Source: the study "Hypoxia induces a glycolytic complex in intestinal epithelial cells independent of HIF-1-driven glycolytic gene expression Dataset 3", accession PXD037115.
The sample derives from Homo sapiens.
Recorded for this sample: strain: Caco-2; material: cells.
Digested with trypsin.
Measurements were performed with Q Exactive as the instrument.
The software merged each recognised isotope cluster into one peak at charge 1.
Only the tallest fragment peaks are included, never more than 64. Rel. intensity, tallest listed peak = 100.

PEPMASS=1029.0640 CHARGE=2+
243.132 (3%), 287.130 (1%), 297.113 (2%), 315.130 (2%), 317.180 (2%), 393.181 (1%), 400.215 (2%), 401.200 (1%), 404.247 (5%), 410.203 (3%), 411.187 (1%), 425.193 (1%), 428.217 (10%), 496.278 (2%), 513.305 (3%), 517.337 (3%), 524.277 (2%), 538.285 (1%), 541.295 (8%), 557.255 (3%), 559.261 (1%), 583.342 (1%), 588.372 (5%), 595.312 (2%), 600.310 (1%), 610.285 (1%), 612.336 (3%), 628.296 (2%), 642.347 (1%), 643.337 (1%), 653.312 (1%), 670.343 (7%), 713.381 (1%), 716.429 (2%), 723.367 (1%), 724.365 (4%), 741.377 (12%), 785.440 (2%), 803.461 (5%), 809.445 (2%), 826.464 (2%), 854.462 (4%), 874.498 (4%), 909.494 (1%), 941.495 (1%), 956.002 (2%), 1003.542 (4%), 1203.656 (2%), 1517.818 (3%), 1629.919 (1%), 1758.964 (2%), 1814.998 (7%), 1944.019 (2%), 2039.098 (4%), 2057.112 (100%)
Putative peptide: LEGQLEALSLEASQALKEK (99%)
Mods: none
Formula: C89H153N23O32
Calculated mass: 2056.1052 Da
Precursor error: +4.0 ppm
Share of listed intensity explained: 85%
Cleavages seen: 16 of 18
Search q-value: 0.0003
From protein: Golgin subfamily A member 3 (GOLGA3, Q08378)
Position in protein: 417-435
Measured neutral mass: 2056.113 Da
Peak labels: 243.132 b2, 315.130 int. EGQ, 400.215 a4, 401.200 int. EALS, 404.247 y3, 410.203 b4-H2O, 411.187 b4-NH3, 428.217 b4, 513.305 a5, 517.337 y4, 524.277 b5-NH3, 541.295 b5, 588.372 y5, 642.347 a6, 653.312 b6-NH3, 670.343 b6, 713.381 a7, 716.429 y6, 723.367 b7-H2O, 724.365 b7-NH3, 741.377 b7, 785.440 y7-H2O, 803.461 y7, 826.464 a8, 854.462 b8, 874.498 y8, 941.495 b9, 956.002 b18++, 1003.542 y9, 1203.656 y11, 1629.919 y15, 1814.998 y17, 1944.019 y18, 2057.112 precursor